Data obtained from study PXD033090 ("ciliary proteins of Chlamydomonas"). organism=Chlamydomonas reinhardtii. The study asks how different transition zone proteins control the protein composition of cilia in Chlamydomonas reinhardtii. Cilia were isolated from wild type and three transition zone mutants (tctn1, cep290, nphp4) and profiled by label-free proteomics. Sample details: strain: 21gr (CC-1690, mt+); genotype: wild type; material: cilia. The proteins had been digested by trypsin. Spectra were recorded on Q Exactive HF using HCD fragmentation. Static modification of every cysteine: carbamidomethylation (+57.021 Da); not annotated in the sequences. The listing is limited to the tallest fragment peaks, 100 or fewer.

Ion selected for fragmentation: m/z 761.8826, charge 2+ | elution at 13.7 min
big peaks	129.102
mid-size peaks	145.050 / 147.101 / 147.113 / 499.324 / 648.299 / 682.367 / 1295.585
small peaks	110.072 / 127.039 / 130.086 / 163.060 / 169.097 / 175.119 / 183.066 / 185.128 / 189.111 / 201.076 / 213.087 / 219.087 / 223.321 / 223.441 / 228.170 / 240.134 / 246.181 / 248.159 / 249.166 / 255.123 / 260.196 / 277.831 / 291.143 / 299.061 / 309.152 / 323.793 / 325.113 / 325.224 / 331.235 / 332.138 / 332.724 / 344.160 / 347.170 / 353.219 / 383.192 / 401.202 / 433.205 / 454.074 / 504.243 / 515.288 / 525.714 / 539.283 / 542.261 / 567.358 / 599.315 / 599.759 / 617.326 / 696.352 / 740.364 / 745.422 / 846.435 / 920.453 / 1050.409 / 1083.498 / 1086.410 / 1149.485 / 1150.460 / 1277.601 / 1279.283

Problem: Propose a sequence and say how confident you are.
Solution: VKPDYSHTGYEVK (0.99)

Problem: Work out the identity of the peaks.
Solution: y1+ (147.113), y2+ (246.181), y6+ (696.352), y8+ (920.453), y9+ (1083.498), y9++ (542.261), y11+ (1295.585), y11++ (648.299), b2+ (228.170), b3+ (325.224), b11+ (1277.601), y1-H2O+ (129.102), y1-NH3+ (130.086), imm(H) (110.072)

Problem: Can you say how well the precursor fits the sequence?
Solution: The calculated m/z equals 761.8805; accordingly, the error equals +2.8 ppm.

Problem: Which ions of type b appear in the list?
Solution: b2, b3 and b11.

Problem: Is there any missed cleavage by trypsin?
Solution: No site was missed.